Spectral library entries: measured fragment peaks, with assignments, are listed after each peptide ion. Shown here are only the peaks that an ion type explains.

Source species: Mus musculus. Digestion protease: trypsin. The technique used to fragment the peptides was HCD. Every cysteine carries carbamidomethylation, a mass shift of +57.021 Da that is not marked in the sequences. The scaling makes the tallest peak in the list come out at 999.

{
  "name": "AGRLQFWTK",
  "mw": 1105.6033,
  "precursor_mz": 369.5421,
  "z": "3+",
  "Mz": [692.341, 581.308, 526.310, 518.291, 509.777, 498.315, 455.273, 434.240, 398.251, 389.219, 334.155, 327.214, 306.160, 288.134, 285.167, 268.141, 260.140, 257.172, 248.161, 242.150, 230.150, 214.130, 209.110, 159.092, 147.113, 130.086, 129.102, 129.066, 120.081, 112.087, 101.071],
  "relInt": [67, 115, 258, 136, 92, 145, 304, 301, 165, 65, 105, 88, 113, 80, 516, 74, 67, 79, 837, 56, 251, 200, 59, 999, 668, 558, 743, 89, 910, 122, 116],
  "label": ["y5-NH3", "y4", "b5", "y8(2+)", "y8-NH3(2+)", "a5", "int(GRLQ)", "y3", "b4", "int(LQF)", "int(FW)", "int(GRL)", "int(FW-CO)", "int(WT)", "b3", "b3-NH3", "int(WT-CO)", "a3", "y2", "int(LQ)", "y2-H2O", "int(GR)", "y3-NH3(2+)", "immonium W", "y1", "y1-NH3", "y1-H2O", "b2", "immonium F", "immonium R-NH3", "a2"]
}
Confidence: 0.99

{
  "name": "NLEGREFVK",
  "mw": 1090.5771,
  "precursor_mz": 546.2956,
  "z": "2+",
  "Mz": [945.479, 917.484, 864.457, 847.428, 846.403, 829.377, 818.415, 735.415, 699.342, 671.347, 537.782, 489.275, 393.249, 246.181, 228.134, 211.108, 200.139, 147.113, 130.086, 129.102, 120.081, 102.055],
  "relInt": [115, 261, 627, 102, 238, 62, 204, 289, 143, 59, 54, 118, 109, 137, 152, 61, 999, 632, 575, 906, 928, 88],
  "label": ["b8", "a8", "y7", "y7-NH3", "b7", "b7-NH3", "a7", "y6", "b6", "a6", "p-NH3(2+)", "y8(2+)", "y3", "y2", "b2", "b2-NH3", "a2", "y1", "y1-NH3", "y1-H2O", "immonium F", "immonium E"]
}
Confidence: 0.99

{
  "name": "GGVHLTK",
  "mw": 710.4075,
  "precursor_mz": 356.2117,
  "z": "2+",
  "Mz": [597.373, 565.310, 547.300, 537.317, 498.304, 480.293, 464.262, 436.267, 407.241, 361.245, 352.199, 351.178, 350.219, 343.235, 334.187, 333.167, 327.701, 323.183, 299.190, 294.156, 251.151, 249.656, 248.161, 240.650, 237.135, 230.150, 223.156, 215.139, 214.119, 209.140, 187.144, 186.124, 157.098, 147.113, 130.087, 129.103, 115.051, 110.072, 101.108],
  "relInt": [36, 43, 39, 26, 275, 95, 149, 176, 48, 263, 113, 352, 94, 48, 50, 24, 101, 238, 74, 146, 900, 389, 325, 43, 176, 99, 482, 60, 26, 42, 46, 32, 36, 489, 548, 905, 102, 999, 26],
  "label": ["y5", "b6", "b6-H2O", "a6", "y4", "y4-H2O", "b5", "a5", "int(GVHL)", "y3", "int(HLT)", "b4", "int(VHL)", "y3-H2O", "int(HLT-H2O)", "b4-H2O", "y6(2+)", "a4", "y5(2+)", "int(GVH)", "int(HL)", "y4(2+)", "y2", "y4-H2O(2+)", "int(VH)", "y2-H2O", "int(HL-CO)", "int(LT)", "b3", "int(VH-CO)", "int(LT-CO)", "a3", "int(GV)", "y1", "y1-NH3", "y1-H2O", "b2", "immonium H", "immonium K"]
}
Confidence: 0.99